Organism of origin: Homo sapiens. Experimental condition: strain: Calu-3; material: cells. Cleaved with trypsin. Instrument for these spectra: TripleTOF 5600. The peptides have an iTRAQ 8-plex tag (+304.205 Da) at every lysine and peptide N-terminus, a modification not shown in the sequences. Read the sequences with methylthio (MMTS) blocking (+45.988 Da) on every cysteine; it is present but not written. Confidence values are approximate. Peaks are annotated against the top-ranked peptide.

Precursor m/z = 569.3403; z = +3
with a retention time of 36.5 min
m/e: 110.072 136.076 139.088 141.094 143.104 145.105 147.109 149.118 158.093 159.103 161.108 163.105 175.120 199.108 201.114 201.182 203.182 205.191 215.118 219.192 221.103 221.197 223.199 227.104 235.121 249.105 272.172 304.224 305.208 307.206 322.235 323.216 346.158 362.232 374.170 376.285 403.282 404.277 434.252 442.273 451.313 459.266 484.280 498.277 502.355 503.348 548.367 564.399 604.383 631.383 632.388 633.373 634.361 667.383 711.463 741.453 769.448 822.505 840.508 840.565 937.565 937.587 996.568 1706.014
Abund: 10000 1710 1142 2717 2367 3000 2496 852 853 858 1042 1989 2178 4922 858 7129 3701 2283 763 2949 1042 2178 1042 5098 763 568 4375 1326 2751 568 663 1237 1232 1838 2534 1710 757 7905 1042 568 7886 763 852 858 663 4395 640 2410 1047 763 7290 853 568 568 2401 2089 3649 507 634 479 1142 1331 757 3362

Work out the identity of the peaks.
y1 451.313, y2 564.399, y3 711.463, y4 840.508, y5 937.565, b1 404.277, b2 503.348, b3 632.388, b4 769.448, b6 2+ 498.277, y4-H2O 822.505, a1 376.285, a3 604.383, a4 741.453, internal-PEF 374.170, imm H 110.072

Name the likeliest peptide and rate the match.
VVEHPEFLK, probability 0.99